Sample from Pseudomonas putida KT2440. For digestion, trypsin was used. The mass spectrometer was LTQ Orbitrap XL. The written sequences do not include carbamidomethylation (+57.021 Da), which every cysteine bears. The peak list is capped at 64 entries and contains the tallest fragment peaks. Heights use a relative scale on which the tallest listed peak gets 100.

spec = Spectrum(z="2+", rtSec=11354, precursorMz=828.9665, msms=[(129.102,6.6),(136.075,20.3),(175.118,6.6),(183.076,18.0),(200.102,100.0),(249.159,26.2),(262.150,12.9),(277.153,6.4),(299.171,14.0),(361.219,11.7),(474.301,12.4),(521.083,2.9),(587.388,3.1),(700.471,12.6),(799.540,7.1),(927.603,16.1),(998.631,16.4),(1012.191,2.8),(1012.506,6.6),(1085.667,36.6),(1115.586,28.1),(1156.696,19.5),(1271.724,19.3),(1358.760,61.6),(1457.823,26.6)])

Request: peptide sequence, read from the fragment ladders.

The precursor is at m/z 828.9665, its charge is 2+, and its neutral mass is 1655.918 Da.

y fragments, read from the C-terminus, starting with one water and one proton (19.018):
y1 175.118: +156.100 = R
y2 262.150: +87.032 = S
y3 361.219: +99.069 = V
y4 474.301: +113.082 = L/I
y5 587.388: +113.087 = L/I
y6 700.471: +113.083 = L/I
y7 799.540: +99.069 = V
y8 927.603: +128.063 = Q
y9 998.631: +71.028 = A
y10 1085.667: +87.036 = S
y11 1156.696: +71.029 = A
y12 1271.724: +115.028 = D
y13 1358.760: +87.036 = S
y14 1457.823: +99.063 = V
Gap between the last y ion and the whole peptide (MH+): 199.10 = a mass that would fit A + Q

b ladder (N-terminus first), start = proton (1.007):
b2 200.102: +199.095 = a mass that would fit A + Q
b3 299.171: +99.069 = V

These singly charged ions give only part of the sequence: (199.095 Da)VSDASAQVLLLVSR. Read L as L or I.

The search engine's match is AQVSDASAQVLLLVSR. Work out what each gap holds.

- AQ: calculated 199.096, observed 199.095
Its calculated mass is 1655.921 Da, and the precursor gives 1655.918.

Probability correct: 0.99
Fragment ions: 175.118 -> y1 | 262.150 -> y2 | 361.219 -> y3 | 474.301 -> y4 | 587.388 -> y5 | 700.471 -> y6 | 799.540 -> y7 | 927.603 -> y8 | 998.631 -> y9 | 1085.667 -> y10 | 1156.696 -> y11 | 1271.724 -> y12 | 1358.760 -> y13 | 1457.823 -> y14 | 200.102 -> b2 | 299.171 -> b3 | 183.076 -> b2-NH3